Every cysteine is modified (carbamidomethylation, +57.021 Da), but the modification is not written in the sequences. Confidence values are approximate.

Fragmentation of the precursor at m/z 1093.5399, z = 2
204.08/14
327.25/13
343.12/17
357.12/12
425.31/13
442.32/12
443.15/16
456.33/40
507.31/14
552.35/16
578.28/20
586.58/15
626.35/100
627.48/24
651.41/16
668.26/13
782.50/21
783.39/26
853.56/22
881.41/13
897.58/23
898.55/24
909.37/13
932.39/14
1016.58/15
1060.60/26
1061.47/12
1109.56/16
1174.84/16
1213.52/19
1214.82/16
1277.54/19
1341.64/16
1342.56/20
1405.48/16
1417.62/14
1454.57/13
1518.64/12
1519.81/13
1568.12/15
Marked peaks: 507.31 (y5), 578.28 (y6 +A), 782.50 (y8 +GF), 853.56 (y9 +A), 1016.58 (y10 +Y), 1277.54 (y12 +NM[Oxidation]), 1405.48 (y13 +Q), 1518.64 (y14 +L), 327.25 (b3 +VLN), 456.33 (b4 +E), 668.26 (b6 +VL), 909.37 (b8 +LQ), 651.41 (b6-NH3), 1519.81 (y14+i)
Top candidate: VLNEVLLQNM[Oxidation]YAGFAGSMGR
Estimated confidence: 99%
PTMs: oxidation on M10
Molecular formula: C95H152N26O29S2
Matched intensity: 32%
Order not shown by the fragments: V1-N3, V5-L6, N9-M10, G13-F14, G16-R20

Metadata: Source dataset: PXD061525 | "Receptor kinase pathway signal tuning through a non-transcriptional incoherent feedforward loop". The sample is from Arabidopsis thaliana. The study asks how CLE45 peptide signalling through the receptor kinase BAM3 regulates its downstream effector MAKR5 in Arabidopsis vascular development. MAKR5-GFP was immunoprecipitated from wild-type or bam3-2 backgrounds after mock or CLE45 treatment in three experiments (roots, seedlings, VISUAL-assay cotyledons). Interactors and MAKR5 phosphorylation were analysed by LC-MS/MS. Recorded for this sample: treatment: CLE45 peptide; material: roots; dose: 20 nM; time: 3 h treatment; extract: anti-GFP immunoprecipitate, gel lane 15-250 kDa. Protease used: trypsin. Acquisition was done on Orbitrap Fusion. Fragment m/z values are accurate only to about 0.5.